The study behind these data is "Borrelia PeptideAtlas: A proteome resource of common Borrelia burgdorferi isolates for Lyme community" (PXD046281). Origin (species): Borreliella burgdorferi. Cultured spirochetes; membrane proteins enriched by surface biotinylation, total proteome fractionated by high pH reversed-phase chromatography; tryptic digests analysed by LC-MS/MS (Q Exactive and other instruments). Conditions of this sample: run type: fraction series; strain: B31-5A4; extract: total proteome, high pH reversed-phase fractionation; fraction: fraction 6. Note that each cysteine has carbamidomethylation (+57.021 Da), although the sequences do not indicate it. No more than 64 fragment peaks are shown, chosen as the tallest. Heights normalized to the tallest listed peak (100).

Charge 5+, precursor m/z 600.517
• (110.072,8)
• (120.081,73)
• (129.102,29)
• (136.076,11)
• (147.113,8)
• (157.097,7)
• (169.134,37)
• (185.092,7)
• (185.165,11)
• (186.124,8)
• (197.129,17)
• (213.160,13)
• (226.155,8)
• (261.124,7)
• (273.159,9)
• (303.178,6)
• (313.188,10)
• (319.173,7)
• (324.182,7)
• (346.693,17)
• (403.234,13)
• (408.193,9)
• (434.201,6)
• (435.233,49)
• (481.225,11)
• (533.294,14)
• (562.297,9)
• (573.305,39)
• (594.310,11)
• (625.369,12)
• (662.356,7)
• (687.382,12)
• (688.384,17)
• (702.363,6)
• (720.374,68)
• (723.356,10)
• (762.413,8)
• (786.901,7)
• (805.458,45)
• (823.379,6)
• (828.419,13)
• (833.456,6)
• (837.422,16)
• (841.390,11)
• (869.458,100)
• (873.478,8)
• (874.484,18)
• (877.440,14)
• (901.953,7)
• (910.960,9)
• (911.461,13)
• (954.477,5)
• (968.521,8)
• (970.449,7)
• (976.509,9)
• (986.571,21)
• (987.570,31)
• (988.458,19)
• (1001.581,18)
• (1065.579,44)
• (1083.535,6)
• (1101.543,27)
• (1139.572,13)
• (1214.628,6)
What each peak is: 147.113 (y1 +K), 625.369 (y5), 869.458 (y7 +PM[+15.9949]), 435.233 (y7++), 968.521 (y8 +V), 1065.579 (y9 +P), 533.294 (y9++), 185.092 (b2 +SP), 313.188 (b3 +K), 157.097 (b3++), 573.305 (b5 +PY), 720.374 (b6 +F), 833.456 (b7 +L), 786.901 (b13++), 837.422 (b14++ +T), 910.960 (b15++ +F), 129.102 (y1-H2O), 403.234 (y7-CH4SO++), 1001.581 (y9-CH4SO), 702.363 (b6-H2O), 828.419 (b14-H2O++), 901.953 (b15-H2O++), 805.458 (a7), 169.134 (int PV-CO), 185.165 (int LV-CO), 197.129 (int PV), 213.160 (int LV), 226.155 (int PK), 261.124 (int PY), 408.193 (int PYF), 481.225 (int VPM[+15.9949]H), 594.310 (int PM[+15.9949]HVI), 723.356 (int PM[+15.9949]HVIE), 110.072 (Imm-H), 120.081 (Imm-F), 136.076 (Imm-Y), 911.461 (b15++ M+1)
Suggested sequence: SPKPYFLDM[+15.9949]LVHQTFIPVPM[+15.9949]HVIEK (prob. 0.99)
Modified residues: oxidation on M9 and oxidation on M20
Formula: C141H216N32O36S2
Calculated monoisotopic mass: 2997.5496 Da
Explained intensity: 71%
Backbone bonds with an ion: 13 of 24
Observed mass: 2997.549 Da